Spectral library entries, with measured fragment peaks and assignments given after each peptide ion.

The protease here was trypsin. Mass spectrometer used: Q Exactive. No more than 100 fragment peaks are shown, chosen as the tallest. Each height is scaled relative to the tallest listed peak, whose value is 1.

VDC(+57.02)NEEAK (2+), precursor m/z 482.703
114.262[0.08]
114.603[0.07]
118.230[0.08]
119.236[0.07]
129.102[0.09] = y1-H2O
133.043[0.15] = Imm-C(cam)
136.075[0.09]
146.701[0.08]
147.113[0.19] = y1
147.482[0.07]
151.334[0.07]
169.097[0.28]
178.707[0.08]
187.107[0.26] = a2
215.103[0.17] = b2
217.645[0.08]
218.150[0.37] = y2
222.631[0.08]
256.939[0.08]
275.081[0.10] = internal C(+57.02)N
276.065[0.17] = internal DC(+57.02)
283.383[0.07]
291.031[0.11]
310.176[0.09]
320.753[0.08]
329.182[0.19] = y3-H2O
335.291[0.08]
347.191[0.09] = y3
390.107[0.10] = internal DC(+57.02)N
404.123[0.12] = internal C(+57.02)NE
406.766[0.07]
458.226[0.08] = y4-H2O
476.236[0.18] = y4
533.167[0.18] = internal C(+57.02)NEE
555.914[0.09]
564.462[0.08]
590.278[0.28] = y5
631.170[0.11]
699.238[0.08]
733.279[0.09] = y6-NH3
750.307[0.57] = y6
847.324[0.10] = y7-H2O
865.335[1.00] = y7
Confidence in the match: high, 99%

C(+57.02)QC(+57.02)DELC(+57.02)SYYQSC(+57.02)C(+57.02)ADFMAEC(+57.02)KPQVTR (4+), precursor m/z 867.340
119.049[0.06]
120.081[0.03] = Imm-F
129.102[0.04]
130.065[0.03]
133.043[0.22] = a1
136.076[1.00] = Imm-Y
139.050[0.03]
157.061[0.03]
174.075[0.02]
175.119[0.07] = y1
178.064[0.07]
181.097[0.04]
223.108[0.06]
245.077[0.03] = internal DE
248.070[0.05] = internal C(+57.02)S
275.103[0.04]
276.065[0.03] = internal C(+57.02)D
276.167[0.08] = y2
289.097[0.11] = b2
289.133[0.04] = internal C(+57.02)K
292.129[0.10] = internal YQ
299.139[0.06]
321.069[0.03] = internal C(+57.02)C(+57.02)
333.106[0.02]
334.139[0.03] = internal ADF
341.092[0.03]
345.489[0.02]
347.102[0.08] = internal C(+57.02)AD
357.445[0.02]
358.119[0.03] = internal QSC(+57.02)-H2O
359.102[0.02]
375.236[0.04] = y3
376.130[0.04] = internal QSC(+57.02)
383.139[0.02]
403.161[0.03]
403.644[0.07]
405.108[0.08] = internal C(+57.02)DE
408.100[0.03] = internal SC(+57.02)C(+57.02)
415.203[0.02]
428.124[0.05]
438.157[0.04]
445.152[0.02]
445.358[0.03]
449.127[0.08] = b3
472.667[0.06]
481.673[0.02]
482.171[0.03]
503.293[0.03] = y4
507.135[0.04] = internal C(+57.02)C(+57.02)AD
518.191[0.03] = internal C(+57.02)DEL
564.156[0.03] = b4
576.159[0.03]
583.324[0.04] = y5-NH3
594.166[0.04]
600.346[0.46] = y5
610.299[0.03] = y10(2+)
610.801[0.03] = y10(2+)+i
683.835[0.05] = y11(2+)
685.288[0.02]
686.774[0.02]
693.197[0.27] = b5
705.200[0.06]
713.242[0.02]
728.448[0.10] = y6
741.347[0.05] = y12(2+)
776.868[0.07] = y13(2+)
777.368[0.09] = y13(2+)+i
778.286[0.02] = a6
789.260[0.04] = b6-NH3
799.387[0.03]
806.280[0.14] = b6
852.265[0.04]
856.879[0.06] = y14(2+)
857.384[0.08] = y14(2+)+i
875.303[0.05]
888.473[0.21] = y7
936.901[0.06] = y15(2+)
937.401[0.08] = y15(2+)+i
966.310[0.03] = b7
971.912[0.03]
980.413[0.21] = y16(2+)
1017.512[0.12] = y8
1035.333[0.08] = b8-H2O
1035.932[0.11] = y17-NH3(2+)
1044.443[0.03] = y17(2+)
1044.945[0.05] = y17(2+)+i
1053.348[0.06] = b8
1077.292[0.02]
1088.554[0.25] = y9
1108.946[0.03]
1125.978[0.04] = y18(2+)
1126.476[0.06] = y18(2+)+i
1198.403[0.03] = b9-H2O
1216.403[0.03] = b9
1219.592[0.18] = y10
1366.663[0.10] = y11
1481.690[0.09] = y12
1552.714[0.05] = y13
1553.732[0.07]
1712.775[0.03]
Confidence in the match: high, 99%

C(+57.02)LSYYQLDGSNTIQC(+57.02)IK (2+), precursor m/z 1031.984
130.086[0.04] = y1-NH3
133.043[0.22] = a1
136.076[0.33] = Imm-Y
143.990[0.03]
147.113[0.08] = y1
147.912[0.02]
155.118[0.05]
161.038[0.05]
171.338[0.03]
181.097[0.04]
183.113[0.11]
189.220[0.02]
223.107[0.12] = internal SY-CO
225.124[0.03]
225.409[0.02]
228.271[0.03]
229.100[0.07]
235.207[0.02]
242.149[0.02] = internal QL
246.127[1.00] = a2
251.102[0.12] = internal SY
260.197[0.06] = y2
260.495[0.03]
274.122[0.56] = b2
276.118[0.03]
282.422[0.02]
287.408[0.03]
289.096[0.07] = internal QC(+57.02)
292.129[0.20] = internal YQ
299.139[0.07]
311.172[0.03]
314.207[0.03]
343.143[0.72] = b3-H2O
344.127[0.06]
346.177[0.07] = internal LSY-H2O
361.154[0.67] = b3
364.188[0.04] = internal LSY
382.362[0.03]
392.164[0.06]
396.155[0.04] = internal SYY-H2O
402.181[0.13] = internal IQC(+57.02)
405.214[0.04] = internal YQL
411.134[0.05]
414.166[0.06] = internal SYY
420.227[0.34] = y3
424.432[0.02]
431.194[0.05]
455.193[0.05] = internal YYQ
455.224[0.05]
457.167[0.06]
461.186[0.05]
474.237[0.03]
475.181[0.03]
478.213[0.06]
479.195[0.04]
483.190[0.04]
496.222[0.04] = a4
506.208[0.20] = b4-H2O
524.217[0.08] = b4
525.228[0.03]
530.276[0.17] = y4-H2O
531.258[0.17] = y4-NH3
548.285[0.38] = y4
570.253[0.09]
574.199[0.03]
585.270[0.03]
588.263[0.04]
602.755[0.03]
611.250[0.03]
624.250[0.04]
659.287[0.06]
661.372[0.10] = y5
663.269[0.03]
669.269[0.05] = b5-H2O
681.285[0.08]
698.309[0.05]
699.296[0.05]
716.319[0.04]
762.416[0.12] = y6
794.364[0.04]
815.337[0.03] = b6
876.461[0.08] = y7
963.497[0.09] = y8
1003.499[0.05]
1020.514[0.34] = y9
1100.477[0.03] = b9
1118.521[0.07] = y10-NH3
1135.545[0.36] = y10
1231.604[0.03] = y11-NH3
1248.625[0.25] = y11
1269.412[0.03]
1341.649[0.03]
1342.641[0.03]
1358.675[0.05] = y12-H2O
1359.661[0.16] = y12-NH3
1376.692[0.10] = y12
1539.749[0.16] = y13
1702.808[0.05] = y14
1789.845[0.08] = y15
Confidence in the match: high, 99%

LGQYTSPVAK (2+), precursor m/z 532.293
110.071[0.17]
120.081[0.20]
129.066[0.05]
129.102[0.22] = y1-H2O
130.086[0.11] = y1-NH3
135.939[0.03]
136.076[0.27] = Imm-Y
143.118[0.16] = a2
147.113[0.17] = y1
152.034[0.03]
157.097[0.03] = internal SP-CO
158.092[0.04] = internal GQ-CO
169.061[0.12]
169.133[0.12] = internal PV-CO
171.076[0.08] = internal TS-H2O
171.113[0.30] = b2
175.119[0.04]
185.092[0.04] = internal SP
185.103[0.03]
186.087[0.25] = internal GQ
188.139[0.21]
189.087[0.05] = internal TS
197.128[0.11] = internal PV
200.139[0.09] = y2-H2O
216.098[0.03]
217.082[0.03]
218.150[0.44] = y2
232.140[0.05]
245.077[0.03]
246.124[0.04]
247.108[0.22] = internal YT-H2O
254.150[0.03]
257.139[0.05]
264.135[0.09] = internal QY-CO
265.119[0.04] = internal YT
268.166[0.14] = internal PVA
271.177[0.08] = a3
274.118[0.04]
275.103[0.03]
278.135[0.03]
284.161[0.04] = internal SPV
285.135[0.08]
286.176[0.05]
292.130[0.04] = internal QY
299.172[0.27] = b3
301.680[0.03] = y6(2+)
304.129[0.03]
317.217[0.04] = y3
332.124[0.04]
334.140[0.04]
349.151[0.04] = internal GQY
351.670[0.06]
355.198[0.07] = internal SPVA
357.214[0.04]
369.200[0.09]
376.151[0.04]
385.208[0.05] = internal TSPV
396.261[0.04] = y4-H2O
405.177[0.03]
414.271[1.00] = y4
416.226[0.03]
417.177[0.03]
418.175[0.06]
427.161[0.04]
429.231[0.03]
434.240[0.03]
438.235[0.42] = y8-H2O(2+)
445.172[0.06]
456.246[0.03]
458.234[0.04]
463.180[0.03]
483.293[0.06] = y5-H2O
501.303[0.44] = y5
501.336[0.03]
526.206[0.07]
544.216[0.06]
545.267[0.05] = b5-H2O
548.273[0.05]
555.263[0.13]
568.327[0.03]
584.342[0.03] = y6-H2O
602.351[0.70] = y6
618.324[0.03]
619.313[0.05]
658.321[0.04]
692.337[0.03]
696.416[0.04]
702.330[0.10]
729.357[0.04] = b7-H2O
747.405[0.06] = y7-H2O
765.414[0.78] = y7
776.297[0.03]
803.376[0.08]
876.445[0.12] = y8-NH3
890.414[0.10]
893.473[0.06] = y8
915.454[0.03]
932.486[0.05] = y9-H2O
933.472[0.12] = y9-NH3
950.495[0.44] = y9
Confidence in the match: high, 99%

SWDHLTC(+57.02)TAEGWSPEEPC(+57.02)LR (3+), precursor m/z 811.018
110.071[0.09] = Imm-H
120.081[0.02]
130.065[0.44]
132.081[0.10]
133.043[0.05] = Imm-C(cam)
136.076[0.04]
145.097[0.02] = internal TA-CO
153.066[0.04]
157.097[0.04] = internal SP-CO
159.092[0.68] = Imm-W
159.113[0.03]
173.092[0.03] = internal TA
175.119[0.14] = y1
185.092[0.05] = internal SP
187.071[0.03] = internal EG
187.087[0.07]
198.102[0.03]
199.108[0.11] = internal PE-CO
201.087[0.03] = internal AE
214.082[0.02]
216.114[0.07] = internal GW-CO
227.103[0.15] = internal PE
244.108[0.09] = internal GW
246.124[0.05] = a2
251.150[0.04] = internal HL
253.093[0.05] = internal DH
258.091[0.08] = internal PC(+57.02)
258.108[0.02] = internal AEG
262.085[0.02] = internal TC(+57.02)
273.146[0.04] = y4(2+)
274.120[0.05] = b2
288.203[0.03] = y2
296.124[0.03] = internal SPE-H2O
314.135[0.03] = internal SPE
326.699[0.03]
331.141[0.02] = internal GWS
355.141[0.02]
356.146[0.09] = internal PEE
366.177[0.02] = internal DHL
369.124[0.02]
371.175[0.05] = internal PC(+57.02)L
418.741[0.03]
431.207[0.02] = y3-NH3
441.711[0.03] = y7-H2O(2+)
443.178[0.03] = internal SPEE
446.700[0.05]
448.235[0.02] = y3
450.716[0.26] = y7(2+)
454.277[0.02]
467.224[0.02] = internal DHLT
482.220[0.03]
494.232[0.03] = y8(2+)
498.209[0.09] = a4
526.204[0.16] = b4
528.260[0.13] = y4-NH3
545.286[0.70] = y4
611.293[0.09] = a5
639.288[0.23] = b5
656.320[0.03] = y5-H2O
657.315[0.02]
674.329[0.29] = y5
722.327[0.05] = b6-H2O
740.336[0.17] = b6
766.316[0.02] = b13(2+)
785.359[0.05] = y6-H2O
803.371[0.26] = y6
836.474[0.16]
872.377[0.02]
882.353[0.02] = b7-H2O
883.406[0.05]
892.396[0.03]
900.426[1.00] = y7
957.455[0.03]
970.434[0.02] = y8-NH3
973.423[0.02] = a8
983.406[0.08] = b8-H2O
987.457[0.45] = y8
1001.415[0.07] = b8
1028.431[0.02]
1044.459[0.02] = a9
1045.456[0.02] = a9+i
1054.439[0.07] = b9-H2O
1072.452[0.07] = b9
1123.012[0.02]
1173.530[0.06] = y9
1181.423[0.02]
1183.487[0.02] = b10-H2O
1201.494[0.08] = b10
1230.555[0.11] = y10
1240.505[0.04] = b11-H2O
1258.513[0.18] = b11
1359.598[0.03] = y11
1365.533[0.02]
1366.545[0.02]
1384.567[0.02]
1402.577[0.03]
1417.608[0.02]
1444.594[0.02] = b12
1514.607[0.02]
1531.630[0.02] = b13
Confidence in the match: high, 99%